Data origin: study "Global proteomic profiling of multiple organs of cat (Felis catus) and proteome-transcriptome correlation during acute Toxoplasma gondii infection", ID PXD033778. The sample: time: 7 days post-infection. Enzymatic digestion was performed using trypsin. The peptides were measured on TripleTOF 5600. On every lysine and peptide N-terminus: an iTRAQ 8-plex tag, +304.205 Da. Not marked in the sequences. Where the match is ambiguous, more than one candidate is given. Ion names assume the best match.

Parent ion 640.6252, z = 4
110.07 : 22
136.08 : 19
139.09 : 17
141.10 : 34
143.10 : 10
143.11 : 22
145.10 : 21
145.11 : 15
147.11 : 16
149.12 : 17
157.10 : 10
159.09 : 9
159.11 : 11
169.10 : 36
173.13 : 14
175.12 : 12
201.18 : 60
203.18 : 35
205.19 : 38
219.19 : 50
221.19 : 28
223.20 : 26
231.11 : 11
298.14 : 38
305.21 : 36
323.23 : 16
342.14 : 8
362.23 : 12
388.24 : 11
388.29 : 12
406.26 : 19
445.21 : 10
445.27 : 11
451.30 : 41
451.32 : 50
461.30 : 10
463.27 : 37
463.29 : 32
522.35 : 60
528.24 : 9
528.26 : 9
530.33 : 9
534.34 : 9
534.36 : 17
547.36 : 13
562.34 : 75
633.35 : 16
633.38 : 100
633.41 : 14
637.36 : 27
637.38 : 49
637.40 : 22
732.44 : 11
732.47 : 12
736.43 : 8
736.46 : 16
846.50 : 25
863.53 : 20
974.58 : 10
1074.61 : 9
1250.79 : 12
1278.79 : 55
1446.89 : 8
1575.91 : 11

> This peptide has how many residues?
16 residues.

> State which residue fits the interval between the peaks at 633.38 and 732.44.
With a residue mass of 99.07, valine (V) matches the gap of 99.06.

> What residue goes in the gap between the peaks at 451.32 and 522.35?
The gap equals 71.03 and corresponds to alanine (A), which has a residue mass of 71.04.

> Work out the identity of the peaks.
{"451.32": "y_1", "522.35": "y_2", "637.38": "y_3", "736.46": "y_4", "406.26": "b_1", "463.29": "b_2", "562.34": "b_3", "633.38": "b_4", "732.44": "b_5", "846.50": "b_6", "1278.79": "b_7", "1446.89": "b_9", "1575.91": "b_10", "445.27": "b_2-H2O", "534.36": "a_3", "1250.79": "a_7", "298.14": "int PAE", "305.21": "whole tag"}

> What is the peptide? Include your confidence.
  TGVAVNKPAEFTVDAK (confidence 99%)

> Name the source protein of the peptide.
Calponin-homology (CH) domain-containing protein (FLNA, A0ABI7VSR4), residues 685 to 700.

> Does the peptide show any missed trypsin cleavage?
No, none.

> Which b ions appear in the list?
b1, b2, b3, b4, b5, b6, b7, b9 and b10.

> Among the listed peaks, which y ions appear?
y1, y2, y3 and y4.